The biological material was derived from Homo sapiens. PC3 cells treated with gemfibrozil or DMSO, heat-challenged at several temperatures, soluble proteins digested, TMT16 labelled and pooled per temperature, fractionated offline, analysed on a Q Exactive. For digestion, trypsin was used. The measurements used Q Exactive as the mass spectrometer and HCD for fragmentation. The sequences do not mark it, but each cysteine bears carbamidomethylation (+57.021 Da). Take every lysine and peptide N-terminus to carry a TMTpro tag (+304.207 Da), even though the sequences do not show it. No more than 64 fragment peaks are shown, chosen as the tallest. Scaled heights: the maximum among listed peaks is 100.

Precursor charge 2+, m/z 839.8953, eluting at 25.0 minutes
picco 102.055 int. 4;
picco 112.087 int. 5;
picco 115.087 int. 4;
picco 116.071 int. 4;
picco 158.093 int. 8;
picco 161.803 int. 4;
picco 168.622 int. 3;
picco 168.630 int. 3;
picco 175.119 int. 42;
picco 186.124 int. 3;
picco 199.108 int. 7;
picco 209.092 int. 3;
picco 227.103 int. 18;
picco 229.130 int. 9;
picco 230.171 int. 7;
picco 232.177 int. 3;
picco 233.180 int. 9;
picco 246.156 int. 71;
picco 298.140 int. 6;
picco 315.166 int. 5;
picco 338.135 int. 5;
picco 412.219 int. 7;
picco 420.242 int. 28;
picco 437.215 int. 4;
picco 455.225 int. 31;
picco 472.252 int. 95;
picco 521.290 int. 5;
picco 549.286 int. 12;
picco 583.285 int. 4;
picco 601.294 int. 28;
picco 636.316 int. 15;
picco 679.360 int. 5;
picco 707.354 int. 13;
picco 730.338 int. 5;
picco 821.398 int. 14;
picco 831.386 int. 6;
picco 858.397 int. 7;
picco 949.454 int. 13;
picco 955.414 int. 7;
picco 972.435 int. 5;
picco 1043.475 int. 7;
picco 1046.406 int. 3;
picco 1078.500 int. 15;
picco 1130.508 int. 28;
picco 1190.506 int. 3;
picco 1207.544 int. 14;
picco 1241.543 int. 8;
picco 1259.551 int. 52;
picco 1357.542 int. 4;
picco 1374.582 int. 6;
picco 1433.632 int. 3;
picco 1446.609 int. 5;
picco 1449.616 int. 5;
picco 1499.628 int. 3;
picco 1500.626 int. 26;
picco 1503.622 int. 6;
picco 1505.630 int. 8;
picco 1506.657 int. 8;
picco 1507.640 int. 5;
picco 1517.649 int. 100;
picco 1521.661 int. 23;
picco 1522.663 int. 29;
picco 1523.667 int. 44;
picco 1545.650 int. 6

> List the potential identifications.
DESANQEEPEAR
Confidence in the match: 99%

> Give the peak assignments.
175.119 -> y1 +R | 246.156 -> y2 +A | 472.252 -> y4 +PE | 601.294 -> y5 +E | 730.338 -> y6 +E | 858.397 -> y7 +Q | 972.435 -> y8 +N | 1043.475 -> y9 +A | 1130.508 -> y10 +S | 1259.551 -> y11 +E | 420.242 -> b1 +D | 549.286 -> b2 +E | 636.316 -> b3 +S | 707.354 -> b4 +A | 821.398 -> b5 +N | 949.454 -> b6 +Q | 1078.500 -> b7 +E | 1207.544 -> b8 +E | 1433.632 -> b10 +PE | 158.093 -> y1-NH3 | 229.130 -> y2-NH3 | 455.225 -> y4-NH3 | 583.285 -> y5-H2O | 955.414 -> y8-NH3 | 1241.543 -> y11-H2O | 1190.506 -> b8-NH3 | 521.290 -> a2 | 679.360 -> a4 | 831.386 -> p-NH3²⁺ | 199.108 -> int(EP-CO) | 209.092 -> int(EP-H2O) | 227.103 -> int(EP) | 298.140 -> int(PEA) | 102.055 -> imm(E) | 112.087 -> imm(R-NH3)